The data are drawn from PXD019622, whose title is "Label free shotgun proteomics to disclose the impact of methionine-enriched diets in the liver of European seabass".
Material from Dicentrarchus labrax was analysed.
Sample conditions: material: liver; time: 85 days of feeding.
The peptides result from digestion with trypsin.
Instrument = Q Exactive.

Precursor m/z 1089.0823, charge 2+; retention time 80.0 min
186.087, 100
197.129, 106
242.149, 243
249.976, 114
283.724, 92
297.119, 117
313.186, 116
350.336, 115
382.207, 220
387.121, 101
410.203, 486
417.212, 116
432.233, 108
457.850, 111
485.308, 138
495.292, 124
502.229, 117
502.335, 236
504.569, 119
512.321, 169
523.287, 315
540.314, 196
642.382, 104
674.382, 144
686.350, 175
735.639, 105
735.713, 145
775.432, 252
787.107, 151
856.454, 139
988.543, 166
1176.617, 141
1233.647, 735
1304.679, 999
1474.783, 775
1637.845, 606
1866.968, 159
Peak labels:
y4: 502.335
y6: 674.382
y7: 775.432
y9: 988.543
y11: 1176.617
y12: 1233.647
y13: 1304.679
y15: 1474.783
y16: 1637.845
b3: 242.149
b4: 313.186
b6: 540.314
y4-NH3: 485.308
b5-NH3: 410.203
b6-NH3: 523.287
b7-NH3: 686.350
b9-NH3: 856.454
a6: 512.321
int(AN): 186.087
Leading candidate: AGIANLYGIAGSTNVTGDQVKK
Assignment confidence: 99%
Not ruled out: none close
Molecular formula: C94H157N27O32 | Calculated mass: 2176.1488 Da | Precursor error: +0.6 ppm | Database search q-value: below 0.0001 | Protein match: Fructose-1,6-bisphosphatase 1 (fbp1b, A0A8C4GRA8) | Measured neutral mass: 2176.150 Da | Residues the ladder does not order: A1-I3, N5-L6, G8-I9, S12-T13, N14-V15, G17-D18, Q19-K22